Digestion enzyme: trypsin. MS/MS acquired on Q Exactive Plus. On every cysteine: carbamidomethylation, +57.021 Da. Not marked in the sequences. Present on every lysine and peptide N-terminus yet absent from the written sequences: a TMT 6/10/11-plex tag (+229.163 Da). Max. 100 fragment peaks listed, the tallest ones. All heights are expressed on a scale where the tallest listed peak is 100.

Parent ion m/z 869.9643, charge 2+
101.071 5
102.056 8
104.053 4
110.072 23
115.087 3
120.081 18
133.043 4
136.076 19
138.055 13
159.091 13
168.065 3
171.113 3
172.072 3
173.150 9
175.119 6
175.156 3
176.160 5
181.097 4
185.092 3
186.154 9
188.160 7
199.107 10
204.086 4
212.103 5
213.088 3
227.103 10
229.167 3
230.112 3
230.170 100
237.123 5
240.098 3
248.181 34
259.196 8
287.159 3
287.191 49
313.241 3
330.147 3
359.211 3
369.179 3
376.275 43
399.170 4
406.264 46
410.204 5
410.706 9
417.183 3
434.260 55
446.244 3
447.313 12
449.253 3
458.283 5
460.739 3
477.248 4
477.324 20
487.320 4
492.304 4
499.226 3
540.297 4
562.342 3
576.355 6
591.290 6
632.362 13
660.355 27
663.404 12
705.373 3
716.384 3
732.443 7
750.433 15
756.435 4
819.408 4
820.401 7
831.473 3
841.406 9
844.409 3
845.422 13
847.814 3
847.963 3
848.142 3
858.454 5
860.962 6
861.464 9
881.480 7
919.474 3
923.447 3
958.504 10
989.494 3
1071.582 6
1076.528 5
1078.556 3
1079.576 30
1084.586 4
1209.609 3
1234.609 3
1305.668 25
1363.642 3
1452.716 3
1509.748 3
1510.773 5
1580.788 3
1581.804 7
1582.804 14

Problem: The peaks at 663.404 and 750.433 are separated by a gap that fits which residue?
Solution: The gap is 87.029, which matches serine (S), residue mass 87.032.

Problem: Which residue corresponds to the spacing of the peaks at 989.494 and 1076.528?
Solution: The spacing comes out at 87.034. That corresponds to serine (S), residue mass 87.032.

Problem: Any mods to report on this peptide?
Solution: No.

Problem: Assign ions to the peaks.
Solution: y1 +K = 376.275 | y2 +T = 477.324 | y3 +W = 663.404 | y4 +S = 750.433 | y5 +M = 881.480 | y7 +PT = 1079.576 | y7++ = 540.297 | y9 +PE = 1305.668 | b1 +G = 287.191 | b2 +F = 434.260 | b4 +PE = 660.355 | b6 +PT = 858.454 | b7 +M = 989.494 | b8 +S = 1076.528 | b10 +WT = 1363.642 | a1 = 259.196 | a2 = 406.264 | a4 = 632.362 | prec-H2O++ = 860.962 | int. PT-CO = 171.113 | int. PT-H2O = 181.097 | int. PT = 199.107 | int. PE = 227.103 | int. PTM = 330.147 | int. PTMS = 417.183 | E immonium = 102.056 | M immonium = 104.053 | F immonium = 120.081 | W immonium = 159.091 | cleaved tag = 230.170 | prec-H2O++ iso1 = 861.464

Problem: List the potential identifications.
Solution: GFPEPTMSWTK
Assignment confidence: 99%
Next best: none in contention

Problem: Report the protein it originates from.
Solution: Neural cell adhesion molecule 1 (NCAM1, A0A8P0NFI9), residues 252 to 262 (other genes whose proteins hold it: 3).

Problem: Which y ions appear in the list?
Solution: y1, y2, y3, y4, y5, y7 and y9.

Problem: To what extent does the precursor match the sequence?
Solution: From the calculated m/z, 869.9656, an error of -1.5 ppm follows.